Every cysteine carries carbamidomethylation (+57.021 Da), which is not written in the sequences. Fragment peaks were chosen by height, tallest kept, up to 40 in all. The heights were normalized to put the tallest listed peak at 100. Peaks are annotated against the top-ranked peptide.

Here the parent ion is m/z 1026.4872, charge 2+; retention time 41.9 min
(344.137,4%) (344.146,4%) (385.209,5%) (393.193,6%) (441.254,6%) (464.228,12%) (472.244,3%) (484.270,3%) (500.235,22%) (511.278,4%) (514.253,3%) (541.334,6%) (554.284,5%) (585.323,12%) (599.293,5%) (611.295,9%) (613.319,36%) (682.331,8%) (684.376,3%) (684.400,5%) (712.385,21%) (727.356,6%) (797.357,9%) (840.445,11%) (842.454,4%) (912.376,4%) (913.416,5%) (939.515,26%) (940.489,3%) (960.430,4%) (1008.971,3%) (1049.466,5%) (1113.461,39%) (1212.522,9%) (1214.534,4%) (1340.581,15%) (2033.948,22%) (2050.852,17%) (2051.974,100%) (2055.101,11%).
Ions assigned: 393.193 -> y3, 464.228 -> y4, 611.295 -> y5, 682.331 -> y6, 797.357 -> y7, 912.376 -> y8, 1113.461 -> y10, 1212.522 -> y11, 1340.581 -> y12, 385.209 -> b4, 500.235 -> b5, 613.319 -> b6, 712.385 -> b7, 840.445 -> b8, 939.515 -> b9, 1049.466 -> y10-CH4SO, 585.323 -> a6, 2051.974 -> p, 344.146 -> int IDD
What it could be:
* GVIDDIVQVSNDDAFAM(+15.99)AR	near certain
Modified residues: oxidation on M17; Molecular formula: C86H138N24O32S; Theoretical neutral mass: 2050.9630 Da; Mass error: -1.5 ppm; Bond coverage: 12 of 18; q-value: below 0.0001; Organism: Caulobacter vibrioides; Observed mass: 2050.960 Da

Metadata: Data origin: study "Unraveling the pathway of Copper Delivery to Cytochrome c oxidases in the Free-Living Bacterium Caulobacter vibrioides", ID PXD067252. Source organism: Caulobacter vibrioides NA1000. Experimental condition: strain: NA1000; material: whole cells. The digest was prepared with trypsin. What were the spectra measured on? timsTOF Pro.